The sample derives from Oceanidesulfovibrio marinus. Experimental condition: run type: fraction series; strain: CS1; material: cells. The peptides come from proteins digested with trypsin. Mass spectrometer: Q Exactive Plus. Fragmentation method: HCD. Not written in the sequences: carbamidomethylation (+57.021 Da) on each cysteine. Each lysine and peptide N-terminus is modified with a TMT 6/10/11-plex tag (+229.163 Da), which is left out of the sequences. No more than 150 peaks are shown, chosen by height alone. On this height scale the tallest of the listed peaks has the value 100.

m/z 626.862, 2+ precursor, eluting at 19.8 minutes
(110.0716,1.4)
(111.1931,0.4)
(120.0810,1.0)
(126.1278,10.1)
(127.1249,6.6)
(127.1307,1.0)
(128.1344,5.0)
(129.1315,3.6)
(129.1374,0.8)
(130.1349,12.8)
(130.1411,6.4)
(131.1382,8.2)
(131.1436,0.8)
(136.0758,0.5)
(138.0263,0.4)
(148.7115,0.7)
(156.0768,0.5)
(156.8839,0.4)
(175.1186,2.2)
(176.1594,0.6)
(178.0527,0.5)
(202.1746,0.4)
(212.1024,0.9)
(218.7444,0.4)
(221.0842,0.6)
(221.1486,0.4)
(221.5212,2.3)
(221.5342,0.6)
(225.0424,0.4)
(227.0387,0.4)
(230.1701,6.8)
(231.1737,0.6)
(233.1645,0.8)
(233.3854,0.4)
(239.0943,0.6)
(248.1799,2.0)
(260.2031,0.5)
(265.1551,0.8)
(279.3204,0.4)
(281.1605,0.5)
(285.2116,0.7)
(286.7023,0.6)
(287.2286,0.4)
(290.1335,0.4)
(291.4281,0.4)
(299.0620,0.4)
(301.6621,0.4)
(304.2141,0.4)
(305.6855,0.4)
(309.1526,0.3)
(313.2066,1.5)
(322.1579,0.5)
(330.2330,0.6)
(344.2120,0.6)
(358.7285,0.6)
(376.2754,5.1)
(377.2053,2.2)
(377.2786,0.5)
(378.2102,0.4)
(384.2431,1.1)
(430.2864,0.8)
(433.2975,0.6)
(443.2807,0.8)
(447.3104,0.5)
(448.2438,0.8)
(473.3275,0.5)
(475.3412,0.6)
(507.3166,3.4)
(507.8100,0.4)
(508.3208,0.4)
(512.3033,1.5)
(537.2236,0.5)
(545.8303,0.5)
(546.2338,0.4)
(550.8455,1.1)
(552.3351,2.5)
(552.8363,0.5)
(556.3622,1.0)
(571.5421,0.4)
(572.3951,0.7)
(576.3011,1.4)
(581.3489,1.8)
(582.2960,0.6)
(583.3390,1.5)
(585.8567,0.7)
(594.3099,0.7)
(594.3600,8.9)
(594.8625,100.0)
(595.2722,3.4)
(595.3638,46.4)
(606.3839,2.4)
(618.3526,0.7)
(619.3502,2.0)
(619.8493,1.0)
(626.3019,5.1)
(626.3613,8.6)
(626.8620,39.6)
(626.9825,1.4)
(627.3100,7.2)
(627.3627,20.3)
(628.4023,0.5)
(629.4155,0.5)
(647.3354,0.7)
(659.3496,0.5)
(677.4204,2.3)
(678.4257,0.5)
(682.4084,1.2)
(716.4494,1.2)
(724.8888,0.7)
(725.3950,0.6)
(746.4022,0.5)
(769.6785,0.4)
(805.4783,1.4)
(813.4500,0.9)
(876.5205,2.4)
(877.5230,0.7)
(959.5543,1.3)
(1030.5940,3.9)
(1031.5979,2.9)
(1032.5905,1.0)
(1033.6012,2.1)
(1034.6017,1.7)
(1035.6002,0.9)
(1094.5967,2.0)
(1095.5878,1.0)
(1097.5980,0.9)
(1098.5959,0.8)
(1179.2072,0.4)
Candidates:
- M[Oxidation]AQAVMK (very likely, 90%)
Modifications: oxidation on M1; Chemical formula: C48[13C]8H99N11[15N]2O14S2; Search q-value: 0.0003; Observed mass: 1251.709 Da; Order taken from the database: none
Labelled peaks: reporter at 126.1278, reporter at 127.1249, reporter at 127.1307, reporter at 128.1344, reporter at 129.1315, reporter at 129.1374, reporter at 130.1349, reporter at 130.1411, reporter at 131.1382, reporter at 131.1436, cleaved tag at 230.1701, cleaved tag M+1 at 231.1737, y1 at 376.2754, b1 at 377.2053, y1 M+1 at 377.2786, b1 M+1 at 378.2102, b2-CH4SO at 384.2431, b2 at 448.2438, y2 at 507.3166, y2 M+1 at 508.3208, b3-CH4SO at 512.3033, b3 at 576.3011, b4-CH4SO at 583.3390, precursor-CH4SO^2 at 594.8625, precursor-CH4SO^2 M+1 at 595.3638, y3 at 606.3839, precursor-NH3^2 at 618.3526, precursor^2 at 626.8620, precursor^2 M+1 at 627.3627, b4 at 647.3354, y4 at 677.4204, y4 M+1 at 678.4257, b5-CH4SO at 682.4084, b5 at 746.4022, y5 at 805.4783, b6-CH4SO at 813.4500, y6 at 876.5205, y6 M+1 at 877.5230